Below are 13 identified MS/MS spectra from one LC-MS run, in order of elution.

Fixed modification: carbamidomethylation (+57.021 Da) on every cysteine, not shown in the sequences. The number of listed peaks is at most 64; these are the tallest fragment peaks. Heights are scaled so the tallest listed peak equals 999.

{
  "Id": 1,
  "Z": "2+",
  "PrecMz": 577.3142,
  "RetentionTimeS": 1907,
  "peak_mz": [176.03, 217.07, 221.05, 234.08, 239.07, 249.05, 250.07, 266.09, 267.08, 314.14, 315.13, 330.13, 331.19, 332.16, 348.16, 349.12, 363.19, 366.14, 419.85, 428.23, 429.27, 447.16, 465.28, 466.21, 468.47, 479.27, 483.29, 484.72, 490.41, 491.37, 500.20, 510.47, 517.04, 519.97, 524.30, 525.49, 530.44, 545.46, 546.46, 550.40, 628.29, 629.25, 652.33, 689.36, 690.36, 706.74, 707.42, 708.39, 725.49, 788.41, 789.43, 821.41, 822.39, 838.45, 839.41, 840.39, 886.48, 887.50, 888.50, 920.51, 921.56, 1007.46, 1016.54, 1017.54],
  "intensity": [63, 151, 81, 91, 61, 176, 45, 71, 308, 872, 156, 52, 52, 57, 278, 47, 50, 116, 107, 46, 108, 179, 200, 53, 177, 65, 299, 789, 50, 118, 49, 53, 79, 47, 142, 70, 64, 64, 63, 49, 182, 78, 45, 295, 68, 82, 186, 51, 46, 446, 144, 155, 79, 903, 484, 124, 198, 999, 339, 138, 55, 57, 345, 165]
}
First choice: HEVVIENVSK
Reliability: confident, 99%
Chemical formula: C50H84N14O17
Explained intensity: 46%
Neutral mass: 1152.614 Da
Interpreted peaks: y2-NH3 217.07; y2 234.08; a2 239.07; b2-H2O 249.05; b2 267.08; b3-H2O 348.16; b3 366.14; y4-H2O 429.27; y4 or b4-H2O 447.16; b4 465.28; b4 M+1 466.21; a5 550.40; y6 or b6-H2O 689.36; b6 707.42; b6 M+1 708.39; y7 788.41; y7 M+1 789.43; b7 821.41; b7 M+1 822.39; y8 887.50; y8 M+1 888.50; b8 920.51; b8 M+1 921.56; b9 1007.46; y9 1016.54; y9 M+1 1017.54

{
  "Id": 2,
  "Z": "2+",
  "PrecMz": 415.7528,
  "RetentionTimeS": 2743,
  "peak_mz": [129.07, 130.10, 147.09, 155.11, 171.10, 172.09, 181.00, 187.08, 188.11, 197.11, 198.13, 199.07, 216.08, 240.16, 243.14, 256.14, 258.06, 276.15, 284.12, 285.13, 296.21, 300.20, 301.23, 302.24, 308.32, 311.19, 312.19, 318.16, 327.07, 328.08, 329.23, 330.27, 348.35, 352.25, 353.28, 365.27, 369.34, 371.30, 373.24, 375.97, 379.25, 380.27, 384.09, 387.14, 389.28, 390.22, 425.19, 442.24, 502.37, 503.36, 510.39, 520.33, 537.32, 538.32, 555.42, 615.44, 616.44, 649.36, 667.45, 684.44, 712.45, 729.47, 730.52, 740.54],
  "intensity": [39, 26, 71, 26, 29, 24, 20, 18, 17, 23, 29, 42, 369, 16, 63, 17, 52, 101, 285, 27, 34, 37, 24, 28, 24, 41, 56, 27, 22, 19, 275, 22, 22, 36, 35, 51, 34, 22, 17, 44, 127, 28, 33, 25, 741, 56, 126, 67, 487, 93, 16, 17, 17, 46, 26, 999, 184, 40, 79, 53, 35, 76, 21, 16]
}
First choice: TNLILEK
Reliability: confident, 99%
Chemical formula: C37H67N9O12
Explained intensity: 74%
Neutral mass: 829.491 Da
Interpreted peaks: y1 147.09; b2-H2O 198.13; b2-NH3 199.07; b2 216.08; y2 276.15; b3-H2O 311.19; b3-NH3 312.19; b3 329.23; y3-H2O 371.30; y3 389.28; y3 M+1 390.22; b4-NH3 425.19; b4 442.24; y4 502.37; y4 M+1 503.36; b5-H2O 537.32; b5-NH3 538.32; b5 555.42; y5 615.44; y5 M+1 616.44; b6-NH3 667.45; b6 684.44; y6-NH3 712.45; y6 729.47; y6 M+1 730.52

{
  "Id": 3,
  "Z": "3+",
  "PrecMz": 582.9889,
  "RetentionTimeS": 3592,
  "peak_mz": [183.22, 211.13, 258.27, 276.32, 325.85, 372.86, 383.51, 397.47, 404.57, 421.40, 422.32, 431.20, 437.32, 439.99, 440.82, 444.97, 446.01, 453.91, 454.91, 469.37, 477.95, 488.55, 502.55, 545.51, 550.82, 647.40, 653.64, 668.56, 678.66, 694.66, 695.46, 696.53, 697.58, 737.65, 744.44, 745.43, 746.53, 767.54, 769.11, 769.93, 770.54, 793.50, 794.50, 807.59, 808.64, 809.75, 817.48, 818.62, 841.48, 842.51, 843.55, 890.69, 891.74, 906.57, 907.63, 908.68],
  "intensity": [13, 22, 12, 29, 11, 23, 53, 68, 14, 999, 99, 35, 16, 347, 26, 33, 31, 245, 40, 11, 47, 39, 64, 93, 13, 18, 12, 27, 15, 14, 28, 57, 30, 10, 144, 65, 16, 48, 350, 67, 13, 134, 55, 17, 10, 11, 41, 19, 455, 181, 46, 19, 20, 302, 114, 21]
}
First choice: LPPKEEVLPPLEEEK
Reliability: confident, 99%
Chemical formula: C80H131N17O26
Explained intensity: 72%
Neutral mass: 1745.945 Da
Interpreted peaks: b2 211.13; y2 276.32; y6^2 372.86; b7^2 397.47; y7^2 421.40; b8^2 453.91; y8^2 477.95; b9^2 502.55; y14^3 545.51; y6 744.44; y6 M+1 745.43; y13^2 769.11; b7 793.50; b7 M+1 794.50; y14^2 817.48; y7 841.48; y7 M+1 842.51; b8 906.57; b8 M+1 907.63

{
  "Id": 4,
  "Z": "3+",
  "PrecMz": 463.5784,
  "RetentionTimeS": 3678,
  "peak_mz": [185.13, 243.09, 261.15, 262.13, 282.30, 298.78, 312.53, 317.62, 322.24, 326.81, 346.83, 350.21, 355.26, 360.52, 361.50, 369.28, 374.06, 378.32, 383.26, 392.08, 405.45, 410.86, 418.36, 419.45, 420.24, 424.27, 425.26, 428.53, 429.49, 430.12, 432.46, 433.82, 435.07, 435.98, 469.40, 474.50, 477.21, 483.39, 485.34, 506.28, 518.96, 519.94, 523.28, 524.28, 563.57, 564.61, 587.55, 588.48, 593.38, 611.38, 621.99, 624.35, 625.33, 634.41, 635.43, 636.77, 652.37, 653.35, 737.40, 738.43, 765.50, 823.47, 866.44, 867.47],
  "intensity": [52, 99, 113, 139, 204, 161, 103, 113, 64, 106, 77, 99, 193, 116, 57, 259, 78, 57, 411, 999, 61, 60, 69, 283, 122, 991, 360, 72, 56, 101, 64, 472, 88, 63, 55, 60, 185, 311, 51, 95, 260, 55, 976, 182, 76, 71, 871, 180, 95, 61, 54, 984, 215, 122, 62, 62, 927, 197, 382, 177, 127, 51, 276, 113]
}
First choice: KYQGFLEVYNK
Reliability: confident, 99%
Chemical formula: C66H97N15O18
Explained intensity: 60%
Neutral mass: 1387.713 Da
Interpreted peaks: y2 261.15; y4^2 262.13; b5^2 312.53; y5-H2O^2 317.62; y5^2 326.81; b6^2 369.28; y6^2 383.26; y3 424.27; y3 M+1 425.26; b7^2 433.82; b4 477.21; b8^2 483.39; y8^2 485.34; y4-NH3 506.28; y4 523.28; y4 M+1 524.28; b5 624.35; b5 M+1 625.33; y5 652.37; y5 M+1 653.35; b6 737.40; b6 M+1 738.43; y6 765.50; b7 866.44; b7 M+1 867.47

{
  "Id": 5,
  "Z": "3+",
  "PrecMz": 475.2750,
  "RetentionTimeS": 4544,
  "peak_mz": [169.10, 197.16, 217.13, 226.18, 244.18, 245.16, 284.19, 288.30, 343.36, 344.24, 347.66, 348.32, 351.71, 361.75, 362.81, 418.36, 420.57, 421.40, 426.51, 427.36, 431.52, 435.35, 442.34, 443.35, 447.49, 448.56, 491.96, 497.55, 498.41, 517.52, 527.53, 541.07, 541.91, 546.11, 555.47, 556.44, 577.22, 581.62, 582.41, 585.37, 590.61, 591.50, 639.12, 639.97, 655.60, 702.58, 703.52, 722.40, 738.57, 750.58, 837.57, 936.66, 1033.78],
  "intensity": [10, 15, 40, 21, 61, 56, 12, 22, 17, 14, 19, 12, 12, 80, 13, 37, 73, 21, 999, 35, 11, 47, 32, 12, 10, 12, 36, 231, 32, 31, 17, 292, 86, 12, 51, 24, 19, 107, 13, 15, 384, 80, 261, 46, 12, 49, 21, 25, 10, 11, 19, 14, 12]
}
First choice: FPVSPGHFLVVPK
Reliability: confident, 99%
Chemical formula: C71H106N16O15
Explained intensity: 74%
Neutral mass: 1422.803 Da
Interpreted peaks: a2 217.13; y2-H2O 226.18; y2 244.18; b7^2 361.75; y12^3 or b8-H2O^2 426.51; b8^2 435.35; y4 442.34; y4 M+1 443.35; b9^2 491.96; y9^2 497.55; y10^2 541.07; y5 555.47; y5 M+1 556.44; b6 585.37; y11^2 590.61; y12^2 639.12; y6 702.58; y6 M+1 703.52; b7 722.40

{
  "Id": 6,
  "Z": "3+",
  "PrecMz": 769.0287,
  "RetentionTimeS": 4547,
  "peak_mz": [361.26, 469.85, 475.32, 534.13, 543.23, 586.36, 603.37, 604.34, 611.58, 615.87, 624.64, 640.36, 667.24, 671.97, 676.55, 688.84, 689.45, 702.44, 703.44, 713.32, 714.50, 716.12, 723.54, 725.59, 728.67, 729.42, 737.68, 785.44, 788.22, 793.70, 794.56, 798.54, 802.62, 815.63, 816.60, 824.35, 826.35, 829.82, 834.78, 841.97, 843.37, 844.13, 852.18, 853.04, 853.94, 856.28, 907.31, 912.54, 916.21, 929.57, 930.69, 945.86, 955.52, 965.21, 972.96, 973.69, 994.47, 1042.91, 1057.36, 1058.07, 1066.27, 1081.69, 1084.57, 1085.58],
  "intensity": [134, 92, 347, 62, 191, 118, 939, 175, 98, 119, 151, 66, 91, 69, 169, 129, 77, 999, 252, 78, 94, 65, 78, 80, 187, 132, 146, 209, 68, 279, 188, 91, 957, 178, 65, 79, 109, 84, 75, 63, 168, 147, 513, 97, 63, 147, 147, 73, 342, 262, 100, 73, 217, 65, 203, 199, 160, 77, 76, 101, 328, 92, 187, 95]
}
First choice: NFHSQNQVEYENLVQNWR
Reliability: confident, 99%
Chemical formula: C101H145N31O32
Explained intensity: 61%
Neutral mass: 2304.064 Da
Interpreted peaks: y2 361.26; y3 475.32; y4-NH3 or a5 586.36; y4 603.37; y4 M+1 604.34; y9^2 611.58; b10^2 624.64; b11^2 688.84; y5 702.44; y5 M+1 703.44; y11^2 725.59; y6-NH3 798.54; b13^2 802.62; y6 815.63; y6 M+1 816.60; b14^2 852.18; y7-NH3 912.54; b15^2 916.21; y7 929.57; y7 M+1 930.69; b8 955.52; b16^2 972.96; b17^2 1066.27; b9 1084.57; b9 M+1 1085.58

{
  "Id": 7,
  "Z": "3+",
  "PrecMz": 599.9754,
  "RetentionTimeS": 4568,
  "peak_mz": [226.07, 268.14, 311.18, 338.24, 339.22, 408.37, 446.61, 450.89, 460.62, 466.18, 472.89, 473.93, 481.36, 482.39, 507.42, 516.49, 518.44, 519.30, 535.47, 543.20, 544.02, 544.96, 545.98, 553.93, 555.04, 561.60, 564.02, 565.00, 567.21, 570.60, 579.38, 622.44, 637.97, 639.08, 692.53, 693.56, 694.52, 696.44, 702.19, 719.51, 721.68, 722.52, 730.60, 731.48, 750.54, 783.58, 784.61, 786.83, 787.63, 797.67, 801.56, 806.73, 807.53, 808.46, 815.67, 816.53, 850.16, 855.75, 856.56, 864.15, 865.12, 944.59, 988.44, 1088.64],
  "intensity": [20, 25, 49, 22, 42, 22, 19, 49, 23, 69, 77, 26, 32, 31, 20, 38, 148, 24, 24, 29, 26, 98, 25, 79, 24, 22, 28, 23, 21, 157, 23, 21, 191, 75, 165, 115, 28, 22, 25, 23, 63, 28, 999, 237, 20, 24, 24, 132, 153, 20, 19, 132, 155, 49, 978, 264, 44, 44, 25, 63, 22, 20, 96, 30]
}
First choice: APGIGQWGSHDLLQYR
Reliability: confident, 99%
Chemical formula: C81H120N24O23
Explained intensity: 61%
Neutral mass: 1796.904 Da
Interpreted peaks: y2 338.24; b4 339.22; y3 466.18; y8^2 516.49; y9^2 or b11-H2O^2 544.96; b11^2 553.93; y15-H2O^3 570.60; y4 579.38; y10^2 637.97; y5 692.53; y12^2 730.60; y13^2 786.83; y14-H2O^2 806.73; y6 807.53; y6 M+1 808.46; y14^2 815.67; y15^2 864.15; y7 944.59

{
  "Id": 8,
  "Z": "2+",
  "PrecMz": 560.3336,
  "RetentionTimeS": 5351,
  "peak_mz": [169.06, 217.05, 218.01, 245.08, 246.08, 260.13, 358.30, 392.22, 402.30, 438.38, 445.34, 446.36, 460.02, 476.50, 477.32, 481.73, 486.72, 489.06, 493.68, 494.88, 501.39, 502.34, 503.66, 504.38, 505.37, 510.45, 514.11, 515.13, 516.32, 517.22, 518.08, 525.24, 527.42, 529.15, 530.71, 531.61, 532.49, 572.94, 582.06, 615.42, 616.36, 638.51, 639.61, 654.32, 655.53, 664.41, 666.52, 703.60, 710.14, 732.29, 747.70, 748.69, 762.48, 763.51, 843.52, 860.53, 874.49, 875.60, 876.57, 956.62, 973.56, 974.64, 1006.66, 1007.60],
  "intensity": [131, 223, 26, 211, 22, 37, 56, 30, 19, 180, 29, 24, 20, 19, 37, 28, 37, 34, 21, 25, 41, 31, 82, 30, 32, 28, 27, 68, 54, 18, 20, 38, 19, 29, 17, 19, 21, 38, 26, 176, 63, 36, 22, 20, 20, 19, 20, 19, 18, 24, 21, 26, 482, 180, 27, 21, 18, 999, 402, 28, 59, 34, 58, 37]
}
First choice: IMIFNQILK
Reliability: confident, 99%
Chemical formula: C53H90N12O12S
Explained intensity: 74%
Neutral mass: 1118.653 Da
Interpreted peaks: a2 217.05; b2 245.08; y2 260.13; b3 358.30; y7^2 438.38; a4 477.32; y4 501.39; y8^2 503.66; b4 505.37; y5 615.42; y5 M+1 616.36; y6 762.48; y6 M+1 763.51; b7-NH3 843.52; b7 860.53; y7 875.60; y7 M+1 876.57; b8-NH3 956.62; b8 973.56; b8 M+1 974.64; y8 1006.66; y8 M+1 1007.60

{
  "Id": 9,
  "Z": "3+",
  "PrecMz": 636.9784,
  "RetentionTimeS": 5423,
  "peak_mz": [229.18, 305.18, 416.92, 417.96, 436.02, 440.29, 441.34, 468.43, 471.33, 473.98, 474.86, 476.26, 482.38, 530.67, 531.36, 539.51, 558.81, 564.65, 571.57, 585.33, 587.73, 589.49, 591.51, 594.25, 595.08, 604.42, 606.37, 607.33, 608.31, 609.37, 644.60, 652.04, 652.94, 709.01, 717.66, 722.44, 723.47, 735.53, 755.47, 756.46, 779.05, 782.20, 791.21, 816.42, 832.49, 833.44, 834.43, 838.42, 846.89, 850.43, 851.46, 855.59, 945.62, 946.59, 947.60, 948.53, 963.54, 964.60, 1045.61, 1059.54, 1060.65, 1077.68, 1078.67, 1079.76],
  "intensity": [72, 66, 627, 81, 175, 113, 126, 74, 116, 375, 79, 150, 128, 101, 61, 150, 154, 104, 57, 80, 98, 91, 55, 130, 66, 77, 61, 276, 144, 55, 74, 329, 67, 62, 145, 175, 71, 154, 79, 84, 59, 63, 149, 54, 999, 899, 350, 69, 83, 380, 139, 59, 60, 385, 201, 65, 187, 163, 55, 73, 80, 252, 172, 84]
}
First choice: LSQFMDQINPLGEMASK
Reliability: confident, 99%
Chemical formula: C82H133N21O27S2
Explained intensity: 61%
Neutral mass: 1907.913 Da
Interpreted peaks: y3 305.18; y8^2 416.92; y9^2 473.98; b4 476.26; b8^2 482.38; y10^2 or b9-H2O^2 530.67; b9^2 539.51; b10^2 587.73; b5-H2O 589.49; y11^2 594.25; y6-H2O 604.42; b5 607.33; b5 M+1 608.31; b11^2 644.60; y12^2 652.04; y13^2 717.66; b6 722.44; b6 M+1 723.47; y7 735.53; y14^2 791.21; y8 832.49; b15^2 838.42; b7 850.43; b7 M+1 851.46; y9 946.59; y9 M+1 947.60; b8 963.54; b9 1077.68; b9 M+1 1078.67

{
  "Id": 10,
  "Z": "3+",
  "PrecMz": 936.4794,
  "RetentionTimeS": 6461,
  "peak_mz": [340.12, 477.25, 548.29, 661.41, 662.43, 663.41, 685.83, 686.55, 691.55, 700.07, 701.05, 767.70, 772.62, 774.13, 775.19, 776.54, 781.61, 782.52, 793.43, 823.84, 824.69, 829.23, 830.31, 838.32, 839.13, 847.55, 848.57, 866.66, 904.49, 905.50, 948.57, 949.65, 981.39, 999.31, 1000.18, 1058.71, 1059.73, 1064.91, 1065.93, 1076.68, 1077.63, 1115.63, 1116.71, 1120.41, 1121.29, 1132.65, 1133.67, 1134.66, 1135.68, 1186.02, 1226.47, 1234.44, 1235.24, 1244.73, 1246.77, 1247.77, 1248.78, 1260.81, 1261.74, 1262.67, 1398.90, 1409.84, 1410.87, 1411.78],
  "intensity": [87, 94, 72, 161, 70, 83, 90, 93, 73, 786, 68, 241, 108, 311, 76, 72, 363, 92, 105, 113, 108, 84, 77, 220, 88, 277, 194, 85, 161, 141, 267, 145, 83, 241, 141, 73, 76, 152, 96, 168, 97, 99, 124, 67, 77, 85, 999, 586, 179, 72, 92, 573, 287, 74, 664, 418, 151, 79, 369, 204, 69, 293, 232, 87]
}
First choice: (pyro)-QTKPNQIEPLEHYLGQTWLMEIR
Reliability: confident, 99%
Chemical formula: C127H195N33O37S
Explained intensity: 77%
Neutral mass: 2806.416 Da
Interpreted peaks: y4 548.29; y5 661.41; b6-NH3 663.41; b12^2 700.07; b13-H2O^2 772.62; y12^2 774.13; b7-NH3 776.54; b13^2 781.61; b7 793.43; b14^2 or y13^2 838.32; y6 847.55; y6 M+1 848.57; b15^2 866.66; b8-H2O 904.49; y7 948.57; y7 M+1 949.65; b17^2 981.39; y16-H2O^2 999.31; y8-H2O 1058.71; y8-NH3 1059.73; y17^2 1064.91; y8 1076.68; y8 M+1 1077.63; b10-NH3 or y9-H2O 1115.63; y9-NH3 1116.71; b10 1132.65; y9 1133.67; y9 M+1 1134.66; y19^2 1186.02; y20^2 1234.44; b11-NH3 1244.73; y10 1246.77; y10 M+1 1247.77; b21^2 1260.81; b11 1261.74; b11 M+1 1262.67; b12 1398.90; y11 1409.84; y11 M+1 1410.87

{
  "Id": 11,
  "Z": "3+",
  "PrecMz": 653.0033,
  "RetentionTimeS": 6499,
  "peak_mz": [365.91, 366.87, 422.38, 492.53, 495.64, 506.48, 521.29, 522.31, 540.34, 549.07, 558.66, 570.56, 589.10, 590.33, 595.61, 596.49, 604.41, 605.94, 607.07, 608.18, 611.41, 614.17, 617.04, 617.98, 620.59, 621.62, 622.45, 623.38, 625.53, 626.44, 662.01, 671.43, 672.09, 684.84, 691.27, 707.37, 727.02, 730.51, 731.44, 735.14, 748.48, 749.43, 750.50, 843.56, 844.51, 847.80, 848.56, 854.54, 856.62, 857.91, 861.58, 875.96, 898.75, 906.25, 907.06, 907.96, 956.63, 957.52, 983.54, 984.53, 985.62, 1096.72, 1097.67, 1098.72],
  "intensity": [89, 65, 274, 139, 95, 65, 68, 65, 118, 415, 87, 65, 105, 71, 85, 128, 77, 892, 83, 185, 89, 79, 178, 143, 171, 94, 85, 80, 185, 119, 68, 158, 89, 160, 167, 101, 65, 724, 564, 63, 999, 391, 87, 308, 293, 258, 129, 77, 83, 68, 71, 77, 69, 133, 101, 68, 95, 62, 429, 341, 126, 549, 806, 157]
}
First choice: VPFLYSFELLGTNDDVK
Reliability: confident, 99%
Chemical formula: C92H137N19O28
Explained intensity: 35%
Neutral mass: 1955.988 Da
Interpreted peaks: b8^2 492.53; b9^2 549.07; b10-H2O^2 596.49; b5 620.59; b12^2 684.84; y6 691.27; b6 707.37; y7 748.48; y7 M+1 749.43; b7 854.54; b15^2 856.62; y8 861.58; b16^2 906.25; b8 983.54; b8 M+1 984.53; b9 1096.72

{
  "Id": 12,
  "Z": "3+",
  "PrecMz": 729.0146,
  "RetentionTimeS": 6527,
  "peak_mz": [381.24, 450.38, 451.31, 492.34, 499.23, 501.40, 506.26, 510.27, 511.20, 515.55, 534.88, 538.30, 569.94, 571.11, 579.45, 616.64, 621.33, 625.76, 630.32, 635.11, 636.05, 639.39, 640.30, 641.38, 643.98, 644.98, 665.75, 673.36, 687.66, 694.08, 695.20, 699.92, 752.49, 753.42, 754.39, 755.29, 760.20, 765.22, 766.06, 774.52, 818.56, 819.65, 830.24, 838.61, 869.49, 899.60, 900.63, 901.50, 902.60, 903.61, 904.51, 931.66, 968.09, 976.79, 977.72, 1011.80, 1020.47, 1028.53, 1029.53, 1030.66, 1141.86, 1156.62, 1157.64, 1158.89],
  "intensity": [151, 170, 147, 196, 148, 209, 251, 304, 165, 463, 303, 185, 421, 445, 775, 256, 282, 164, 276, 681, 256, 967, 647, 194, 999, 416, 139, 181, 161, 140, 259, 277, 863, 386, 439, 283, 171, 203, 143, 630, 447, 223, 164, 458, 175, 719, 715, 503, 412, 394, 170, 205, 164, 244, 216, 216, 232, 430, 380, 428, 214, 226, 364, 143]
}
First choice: SRFFTDFQQEFIEEFSK
Reliability: confident, 99%
Chemical formula: C102H141N23O31
Explained intensity: 40%
Neutral mass: 2184.022 Da
Interpreted peaks: y3 381.24; y7^2 450.38; y4-H2O 492.34; y4 510.27; b8^2 515.55; b4 538.30; b9^2 579.45; y5-H2O or b5-H2O 621.33; y5 or b5 639.39; b10^2 643.98; y6 752.49; y6 M+1 753.42; b6 754.39; b13^2 838.61; y7 899.60; b15^2 976.79; y8 1028.53; y9 1156.62; b9 1157.64

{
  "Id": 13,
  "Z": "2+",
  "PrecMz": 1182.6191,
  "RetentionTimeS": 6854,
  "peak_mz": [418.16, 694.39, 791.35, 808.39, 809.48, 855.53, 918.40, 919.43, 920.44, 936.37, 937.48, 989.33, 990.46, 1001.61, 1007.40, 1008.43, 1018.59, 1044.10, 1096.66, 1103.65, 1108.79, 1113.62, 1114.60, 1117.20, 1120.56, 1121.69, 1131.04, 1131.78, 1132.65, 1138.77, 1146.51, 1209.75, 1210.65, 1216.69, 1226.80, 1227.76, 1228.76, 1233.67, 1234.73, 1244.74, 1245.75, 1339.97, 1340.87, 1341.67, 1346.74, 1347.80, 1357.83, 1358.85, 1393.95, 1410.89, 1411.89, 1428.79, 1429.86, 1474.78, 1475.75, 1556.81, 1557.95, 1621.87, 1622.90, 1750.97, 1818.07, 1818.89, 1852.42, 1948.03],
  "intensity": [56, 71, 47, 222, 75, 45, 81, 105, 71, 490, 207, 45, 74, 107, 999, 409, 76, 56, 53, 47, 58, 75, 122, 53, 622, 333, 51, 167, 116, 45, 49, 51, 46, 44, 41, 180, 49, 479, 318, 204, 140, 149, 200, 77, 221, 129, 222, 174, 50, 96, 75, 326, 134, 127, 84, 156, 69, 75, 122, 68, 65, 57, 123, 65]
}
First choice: ANLTLTEFQILLAQNFENER
Reliability: confident, 99%
Chemical formula: C105H166N28O34
Explained intensity: 86%
Neutral mass: 2363.224 Da
Interpreted peaks: y3 418.16; y5 694.39; y6-NH3 791.35; y6 808.39; y6 M+1 809.48; y7-H2O 918.40; y7-NH3 919.43; y7-NH3 M+1 920.44; y7 936.37; y7 M+1 937.48; b9-NH3 1001.61; y8 1007.40; y8 M+1 1008.43; b9 1018.59; b10-H2O 1113.62; b10-NH3 1114.60; y9 1120.56; y9 M+1 1121.69; b10 1131.78; b10 M+1 1132.65; b11-H2O 1226.80; b11-NH3 1227.76; b11-NH3 M+1 1228.76; y10 1233.67; y10 M+1 1234.73; b11 1244.74; b11 M+1 1245.75; b12-NH3 1340.87; y11 1346.74; y11 M+1 1347.80; b12 1357.83; b12 M+1 1358.85; b13-H2O 1410.89; b13 1428.79; b13 M+1 1429.86; y12 1474.78; y12 M+1 1475.75; b14 1556.81; b14 M+1 1557.95; y13 1621.87; y14 1750.97; b16 1818.07; b16 M+1 1818.89; y16-NH3 1948.03

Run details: The study's record names Mesomycoplasma hyopneumoniae 232 and Mycoplasma feriruminatoris. Conditions of this sample: strain: 232; material: cells; medium: Hayflick medium without glucose with 0.5% sodium pyruvate; time: 48 h growth. enzyme=trypsin. Fragmentation: CID; instrument: LTQ Orbitrap Velos. MS2 resolution: low (0.5 m/z tolerance).